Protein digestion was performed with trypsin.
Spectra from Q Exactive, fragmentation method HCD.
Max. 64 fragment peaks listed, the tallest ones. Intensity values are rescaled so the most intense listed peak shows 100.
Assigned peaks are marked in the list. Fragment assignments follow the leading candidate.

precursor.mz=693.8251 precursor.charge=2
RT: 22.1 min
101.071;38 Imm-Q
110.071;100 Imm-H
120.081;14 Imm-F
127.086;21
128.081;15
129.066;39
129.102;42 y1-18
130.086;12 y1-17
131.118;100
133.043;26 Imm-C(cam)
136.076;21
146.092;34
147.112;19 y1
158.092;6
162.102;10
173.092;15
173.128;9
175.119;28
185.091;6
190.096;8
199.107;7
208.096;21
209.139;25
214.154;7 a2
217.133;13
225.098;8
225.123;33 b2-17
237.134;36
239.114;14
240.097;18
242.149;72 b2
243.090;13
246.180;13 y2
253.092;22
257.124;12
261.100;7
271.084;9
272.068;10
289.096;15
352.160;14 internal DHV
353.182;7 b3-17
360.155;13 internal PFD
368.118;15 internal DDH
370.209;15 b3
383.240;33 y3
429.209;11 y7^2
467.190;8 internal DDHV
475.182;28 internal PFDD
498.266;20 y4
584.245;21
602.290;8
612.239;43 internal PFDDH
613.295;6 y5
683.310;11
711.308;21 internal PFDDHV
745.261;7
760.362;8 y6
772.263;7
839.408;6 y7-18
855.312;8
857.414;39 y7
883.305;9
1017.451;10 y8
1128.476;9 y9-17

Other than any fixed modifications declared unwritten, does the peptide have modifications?
Yes. To be listed: carbamidomethylation on C4.

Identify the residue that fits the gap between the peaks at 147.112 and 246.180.
Peak-to-peak difference 99.068; matches valine (V), residue mass 99.068.

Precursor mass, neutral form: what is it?
1385.636 Da. Working: subtract the proton mass 1.00728 from the m/z, then multiply by 2.

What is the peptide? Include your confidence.
#1 LQQC[Carbamidomethyl]PFDDHVK | 0.99

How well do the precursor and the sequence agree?
Theoretical m/z 693.8272; mass error -3.0 ppm.